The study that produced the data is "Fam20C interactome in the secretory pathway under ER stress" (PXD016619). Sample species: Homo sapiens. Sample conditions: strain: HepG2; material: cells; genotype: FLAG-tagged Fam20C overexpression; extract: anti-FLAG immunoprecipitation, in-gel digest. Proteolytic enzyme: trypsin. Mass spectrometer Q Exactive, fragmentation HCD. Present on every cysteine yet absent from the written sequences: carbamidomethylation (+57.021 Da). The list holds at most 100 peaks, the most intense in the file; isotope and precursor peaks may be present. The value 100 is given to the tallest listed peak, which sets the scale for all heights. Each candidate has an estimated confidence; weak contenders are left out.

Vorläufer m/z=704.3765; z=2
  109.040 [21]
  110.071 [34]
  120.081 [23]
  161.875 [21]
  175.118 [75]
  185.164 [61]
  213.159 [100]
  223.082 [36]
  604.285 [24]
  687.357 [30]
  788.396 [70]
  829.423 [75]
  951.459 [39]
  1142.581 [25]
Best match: LVMLYALHYER (99%)
Mods: none; Molecular formula: C66H102N16O16S; Share of listed intensity explained: 63%; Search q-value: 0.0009; Taxon: Homo sapiens
Annotation:
175.118: y1
604.285: y4
788.396: y6
951.459: y7
213.159: b2
185.164: a2
110.071: imm. H